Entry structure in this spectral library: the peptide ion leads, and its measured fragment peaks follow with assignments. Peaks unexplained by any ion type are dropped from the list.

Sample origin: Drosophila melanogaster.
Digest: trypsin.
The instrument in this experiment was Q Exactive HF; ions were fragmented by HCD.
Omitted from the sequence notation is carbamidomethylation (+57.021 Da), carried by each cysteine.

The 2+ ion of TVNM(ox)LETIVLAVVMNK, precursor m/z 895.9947
147.1130	0.25 "y1+"
173.1284	0.49 "a2+"
201.1221	0.37 "b2+"
261.1551	0.25 "y2+"
491.2623	1.00 "y4+"
590.3264	0.27 "y5+"
661.3683	0.42 "y6+"
873.5132	0.35 "y8+"
986.5939	0.36 "y9+"
1216.6936	0.45 "y11+"
ID confidence: high, 99%

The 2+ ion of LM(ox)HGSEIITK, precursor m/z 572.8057
84.0448	0.09 "imm(E-H2O)"
84.0814	0.73 "imm(K-NH3)"
86.0972	0.89 "imm(L/I)"
102.0555	0.22 "imm(E)"
110.0720	0.66 "imm(H)"
129.1024	1.00 "y1-H2O+"
130.0863	0.60 "y1-NH3+"
147.1126	0.94 "y1+"
197.1281	0.11 "b2-CH4SO+"
230.1486	0.09 "y2-H2O+"
248.1609	0.45 "y2+"
261.1252	0.14 "b2+"
442.7458	0.64 "y8++"
516.2640	0.07 "y9++"
540.8035	0.09 "precursor-CH4SO++"
671.2795	0.10 "b6+"
720.3676	0.11 "b7-CH4SO+"
747.4244	0.44 "y7+"
784.3694	0.11 "b7+"
884.4882	0.43 "y8+"
ID confidence: high, 99%

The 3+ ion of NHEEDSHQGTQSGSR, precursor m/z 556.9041
175.1198	0.19 "y1+"
235.0840	0.18 "b2-NH3+"
252.1088	0.49 "b2+"
406.2053	0.12 "y4+"
522.7411	0.16 "y10++"
635.3116	0.13 "y6+"
644.7863	0.14 "y12++"
692.3286	1.00 "y7+"
709.2982	0.12 "y13++"
803.3731	0.23 "y8-NH3+"
820.3943	0.47 "y8+"
ID confidence: high, 99%

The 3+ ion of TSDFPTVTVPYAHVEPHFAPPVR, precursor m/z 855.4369
181.0966	0.19 "internal PT-H2O"
189.0871	0.13 "b2+"
199.1076	0.14 "internal PT"
201.1232	0.04 "internal TV"
233.1279	0.04 "internal PY-CO"
235.1079	0.11 "internal YA"
261.1223	0.04 "internal PY"
280.1643	0.22 "internal PTV-H2O"
286.1027	0.48 "b3-H2O+"
298.1747	0.12 "internal PTV"
304.1135	0.83 "b3+"
332.1599	0.09 "internal PYA"
371.2357	0.04 "y3+"
399.2235	0.21 "internal PTVT"
423.1864	0.20 "a4+"
451.1815	0.09 "b4+"
451.2624	0.06 "y4-NH3+"
460.7579	0.04 "y8++"
468.2942	0.34 "y4+"
469.2167	0.13 "internal PYAH"
498.2923	0.10 "internal PTVTV"
539.3298	0.17 "y5+"
568.2920	0.12 "internal PYAHV"
678.8671	0.12 "y12++"
686.3954	0.09 "y6+"
697.3275	0.18 "internal PYAHVE"
808.9205	1.00 "y14++"
858.4534	0.12 "y15++"
908.9752	0.24 "y16++"
920.5112	0.73 "y8+"
958.5088	0.12 "y17++"
1009.0383	0.10 "y18++"
1049.0469	0.03 "y19-NH3++"
1049.5530	0.49 "y9+"
1057.5621	0.24 "y19++"
1148.6212	0.28 "y10+"
1285.6836	0.27 "y11+"
1356.7194	0.11 "y12+"
1519.7787	0.04 "y13+"
1616.8347	0.88 "y14+"
ID confidence: high, 99%

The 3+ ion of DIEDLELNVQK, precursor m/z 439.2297
101.0716	0.05 "imm(Q)"
102.0557	0.29 "imm(E)"
129.1027	0.28 "y1-H2O+"
130.0869	0.17 "y1-NH3+"
147.1135	0.29 "y1+"
201.1238	1.00 "a2+"
229.1189	0.26 "b2+"
257.1621	0.08 "y2-H2O+"
258.1454	0.10 "y2-NH3+"
275.1718	0.07 "y2+"
358.1588	0.10 "b3+"
374.2410	0.05 "y3+"
445.1931	0.05 "a4+"
471.2616	0.06 "y4-NH3+"
473.1876	0.25 "b4+"
488.2864	0.26 "y4+"
586.2732	0.06 "b5+"
601.3719	0.22 "y5+"
730.4120	0.05 "y6+"
ID confidence: high, 99%